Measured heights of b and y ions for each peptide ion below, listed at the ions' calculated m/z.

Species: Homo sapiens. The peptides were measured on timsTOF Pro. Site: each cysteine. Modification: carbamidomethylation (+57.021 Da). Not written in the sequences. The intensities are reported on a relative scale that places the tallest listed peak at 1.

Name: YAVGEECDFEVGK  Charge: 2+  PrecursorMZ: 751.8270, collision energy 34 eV
235.108:1.00 "b2"
303.203:0.51 "y3"
334.176:0.50 "b3"
391.198:0.37 "b4"
432.245:0.53 "y4"
694.341:0.51 "y6"
854.371:0.64 "y7"
983.414:0.50 "y8"
1169.478:0.15 "y10"
1268.546:0.42 "y11"
1299.520:0.20 "b11"

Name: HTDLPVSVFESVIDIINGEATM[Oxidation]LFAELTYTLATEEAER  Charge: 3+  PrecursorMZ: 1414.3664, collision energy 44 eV
304.162:0.77 "y2"
375.199:0.46 "y3"
504.241:0.66 "y4"
633.284:0.22 "y5"
734.332:0.31 "y6"
763.373:0.73 "y13(2+)"
770.388:0.87 "b14(2+)"
805.369:0.79 "y7"
1019.500:0.34 "y9"
1119.568:1.00 "b21(2+)"
1238.581:0.58 "y22(2+)"
1249.628:0.52 "b23(2+)"
1323.162:0.48 "b24(2+)"
1423.202:0.54 "b26(2+)"

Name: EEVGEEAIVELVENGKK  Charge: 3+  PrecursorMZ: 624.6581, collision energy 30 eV
259.092:0.30 "b2"
275.208:0.17 "y2"
332.229:0.08 "y3"
358.161:0.15 "b3"
394.237:0.15 "y7(2+)"
415.182:0.19 "b4"
446.272:0.18 "y4"
458.759:0.11 "y8(2+)"
508.293:0.11 "y9(2+)"
544.225:0.08 "b5"
564.835:0.19 "y10(2+)"
575.315:0.35 "y5"
600.353:0.23 "y11(2+)"
664.875:0.55 "y12(2+)"
673.268:0.07 "b6"
674.383:0.63 "y6"
729.396:0.18 "y13(2+)"
744.305:0.33 "b7"
757.907:1.00 "y14(2+)"
787.467:0.61 "y7"
807.441:0.43 "y15(2+)"
857.389:0.10 "b8"
871.962:0.11 "y16(2+)"
916.510:0.60 "y8"
956.457:0.12 "b9"
1015.578:0.37 "y9"
1085.500:0.03 "b10"
1128.662:0.09 "y10"
1199.699:0.09 "y11"
1328.742:0.06 "y12"

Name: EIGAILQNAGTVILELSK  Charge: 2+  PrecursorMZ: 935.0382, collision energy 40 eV
234.145:0.53 "y2"
300.155:0.40 "b3"
347.229:1.00 "y3"
371.193:0.35 "b4"
484.277:0.29 "b5"
589.356:0.38 "y5"
597.361:0.26 "b6"
725.419:0.06 "b7"
801.508:0.58 "y7"
839.462:0.67 "b8"
910.499:0.35 "b9"
959.577:0.58 "y9"
1030.614:0.19 "y10"
1144.657:0.19 "y11"
1498.884:0.19 "y14"

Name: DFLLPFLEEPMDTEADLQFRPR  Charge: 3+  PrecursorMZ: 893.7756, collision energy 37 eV
263.103:1.00 "b2"
376.187:0.98 "b3"
489.271:0.84 "b4"
616.823:0.77 "y10(2+)"
788.383:0.53 "y13(2+)"
846.476:0.39 "b7"
917.425:0.65 "y15(2+)"
975.519:0.77 "b8"
1047.502:0.42 "y17(2+)"
1096.028:0.64 "y18(2+)"
1152.570:0.26 "y19(2+)"

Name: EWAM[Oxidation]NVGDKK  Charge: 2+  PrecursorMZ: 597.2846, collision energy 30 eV
275.208:0.80 "y2"
316.129:1.00 "b2"
387.166:0.96 "b3"
390.235:0.99 "y3"
447.256:0.99 "y4"
546.325:0.58 "y5"
648.245:0.58 "b5"
660.367:0.97 "y6"
747.313:0.39 "b6"
804.334:0.47 "b7"
807.403:0.53 "y7"
878.440:0.78 "y8"
1064.519:0.83 "y9"